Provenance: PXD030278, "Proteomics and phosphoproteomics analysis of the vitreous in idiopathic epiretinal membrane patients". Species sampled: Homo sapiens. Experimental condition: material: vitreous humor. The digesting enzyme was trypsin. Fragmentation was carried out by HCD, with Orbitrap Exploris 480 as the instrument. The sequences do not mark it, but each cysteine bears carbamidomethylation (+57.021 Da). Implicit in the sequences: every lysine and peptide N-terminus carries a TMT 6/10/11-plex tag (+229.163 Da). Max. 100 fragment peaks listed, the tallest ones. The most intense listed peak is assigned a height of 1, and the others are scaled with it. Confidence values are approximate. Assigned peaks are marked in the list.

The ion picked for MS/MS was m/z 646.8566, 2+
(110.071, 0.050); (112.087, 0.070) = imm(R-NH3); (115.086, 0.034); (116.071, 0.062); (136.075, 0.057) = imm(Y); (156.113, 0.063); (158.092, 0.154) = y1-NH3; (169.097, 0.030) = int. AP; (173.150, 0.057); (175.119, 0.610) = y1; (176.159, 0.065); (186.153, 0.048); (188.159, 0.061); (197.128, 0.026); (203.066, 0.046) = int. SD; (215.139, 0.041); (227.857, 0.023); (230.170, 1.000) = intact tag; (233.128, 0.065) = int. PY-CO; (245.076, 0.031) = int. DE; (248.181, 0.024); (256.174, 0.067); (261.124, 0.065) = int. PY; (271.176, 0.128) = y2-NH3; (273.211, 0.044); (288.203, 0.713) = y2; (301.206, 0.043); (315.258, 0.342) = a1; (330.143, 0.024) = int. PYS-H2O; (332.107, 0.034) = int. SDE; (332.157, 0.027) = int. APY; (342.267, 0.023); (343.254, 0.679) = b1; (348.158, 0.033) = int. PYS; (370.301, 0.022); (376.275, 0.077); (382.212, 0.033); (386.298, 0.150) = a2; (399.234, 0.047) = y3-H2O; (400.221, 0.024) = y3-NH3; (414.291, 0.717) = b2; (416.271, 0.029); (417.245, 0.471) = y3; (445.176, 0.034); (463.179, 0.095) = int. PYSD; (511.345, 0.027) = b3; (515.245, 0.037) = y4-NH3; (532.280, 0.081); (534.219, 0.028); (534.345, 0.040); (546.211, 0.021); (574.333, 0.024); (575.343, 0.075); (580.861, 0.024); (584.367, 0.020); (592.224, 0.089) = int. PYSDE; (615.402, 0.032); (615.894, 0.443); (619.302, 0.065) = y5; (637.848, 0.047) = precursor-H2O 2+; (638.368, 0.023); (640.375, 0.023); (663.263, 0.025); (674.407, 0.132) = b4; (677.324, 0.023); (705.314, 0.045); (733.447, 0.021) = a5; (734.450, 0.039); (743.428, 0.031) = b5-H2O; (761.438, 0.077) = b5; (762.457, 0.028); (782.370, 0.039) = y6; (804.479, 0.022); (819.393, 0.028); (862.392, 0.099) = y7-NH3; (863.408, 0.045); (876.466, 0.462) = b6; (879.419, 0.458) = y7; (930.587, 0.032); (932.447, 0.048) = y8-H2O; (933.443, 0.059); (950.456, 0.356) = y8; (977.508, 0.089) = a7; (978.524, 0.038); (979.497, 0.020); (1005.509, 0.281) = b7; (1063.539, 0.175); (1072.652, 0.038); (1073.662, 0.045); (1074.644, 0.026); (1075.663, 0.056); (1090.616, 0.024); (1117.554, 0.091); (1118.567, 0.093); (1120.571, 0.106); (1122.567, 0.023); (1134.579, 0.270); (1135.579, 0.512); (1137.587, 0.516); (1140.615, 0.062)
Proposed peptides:
* LAPYSDELR, probability 99%
Theoretical neutral mass: 1291.6975 Da
Precursor mass error: +0.9 ppm
Backbone bonds with an ion: 8 of 8
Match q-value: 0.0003
Neutral mass: 1291.699 Da
Cleavage: one end was not made by the enzyme
Residues the ladder does not order: none